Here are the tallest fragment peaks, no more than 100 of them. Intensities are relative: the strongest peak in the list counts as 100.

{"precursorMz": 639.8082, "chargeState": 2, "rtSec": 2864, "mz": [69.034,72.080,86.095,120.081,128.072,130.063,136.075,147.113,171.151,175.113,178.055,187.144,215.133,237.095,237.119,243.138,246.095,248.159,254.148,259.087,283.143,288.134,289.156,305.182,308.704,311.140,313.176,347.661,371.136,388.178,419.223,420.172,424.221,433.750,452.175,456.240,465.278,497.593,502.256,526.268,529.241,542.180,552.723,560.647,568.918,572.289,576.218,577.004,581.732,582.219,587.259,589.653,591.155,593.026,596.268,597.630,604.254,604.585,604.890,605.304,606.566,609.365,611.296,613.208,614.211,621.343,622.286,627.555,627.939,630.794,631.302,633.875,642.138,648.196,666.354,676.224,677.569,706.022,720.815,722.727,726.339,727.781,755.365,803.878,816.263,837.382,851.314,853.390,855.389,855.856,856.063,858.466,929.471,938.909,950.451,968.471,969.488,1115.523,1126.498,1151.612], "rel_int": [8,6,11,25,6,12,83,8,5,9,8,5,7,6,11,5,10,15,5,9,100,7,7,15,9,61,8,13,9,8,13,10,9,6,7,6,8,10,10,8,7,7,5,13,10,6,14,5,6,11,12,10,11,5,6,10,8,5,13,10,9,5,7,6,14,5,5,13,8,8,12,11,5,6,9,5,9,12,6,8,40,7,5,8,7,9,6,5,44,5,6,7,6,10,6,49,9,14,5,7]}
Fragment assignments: y1 (147.113); y2 (248.159); y3 (305.182); y4 (419.223); y7 (726.339); y8 (855.389); y9 (968.471); y10 (1115.523); b2 (311.140); b3 (424.221); y8-H2O (837.382); y9-H2O (950.451); b5-H2O (622.286); a2 (283.143); precursor-H2O 2+ (630.794); precursor-NH3 2+ (631.302); imm(L/I) (86.095); imm(F) (120.081); imm(Y) (136.075)
Top hit: YFLESGYNGTK
Probability: 99%
Mods: none
Chemical formula: C59H83N13O19
Calculated mass: 1277.5928 Da
Precursor mass error: +7.1 ppm
Bonds covered: 8 of 10
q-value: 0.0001
Protein match: Respiratory nitrate reductase subunit alpha (narG, I3R9M9)
Location: 293-303
Protein's organism: Haloferax mediterranei
Residues the ladder does not order: S5-Y7

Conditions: Organism of origin: Haloferax mediterranei ATCC 33500. Enzymatic digestion was performed using trypsin. For these spectra the fragmentation method was CID.